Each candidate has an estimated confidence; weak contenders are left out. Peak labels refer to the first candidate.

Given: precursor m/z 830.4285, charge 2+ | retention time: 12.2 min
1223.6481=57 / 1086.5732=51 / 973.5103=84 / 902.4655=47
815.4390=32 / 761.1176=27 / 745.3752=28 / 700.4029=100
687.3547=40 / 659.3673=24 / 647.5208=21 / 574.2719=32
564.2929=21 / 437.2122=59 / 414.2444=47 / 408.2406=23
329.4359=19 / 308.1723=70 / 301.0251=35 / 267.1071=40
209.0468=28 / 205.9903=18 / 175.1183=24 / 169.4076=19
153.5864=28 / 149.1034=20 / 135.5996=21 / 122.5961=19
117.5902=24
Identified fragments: 175.12 is y1 +R; 414.24 is y4 +PAA; 700.40 is y7 +GTK; 815.44 is y8 +N(+0.98); 902.47 is y9 +S; 973.51 is y10 +A; 1223.65 is y12 +HL; 745.38 is y14 2+ +HE; 308.17 is b3 +GLH; 437.21 is b4 +E; 574.27 is b5 +H; 687.35 is b6 +L; 267.11 is internal-HE
Best candidate: GLHEHLASN(+0.98)GTKPAAR
Probability correct: 99%
Mods: deamidation on N9 | Chemical formula: C70H114N24O23 | Calculated mass: 1658.8489 Da | Bond coverage: 10 of 15 | Taxon: Nitrospira moscoviensis | Order not shown by the fragments: G1-L2, G10-K12, P13-A15

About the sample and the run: The material is from Nitrospira moscoviensis. Conditions of this sample: run type: fraction series; strain: M-1; genome: NZ_CP011801.1; material: cells; medium: NOB mineral salts medium with nitrite; setting: membrane bioreactor, steady state; extract: soluble protein fraction, high pH reversed-phase fractionated; fraction: high pH fraction 3. Digestion enzyme: trypsin. Instrument used: Q Exactive.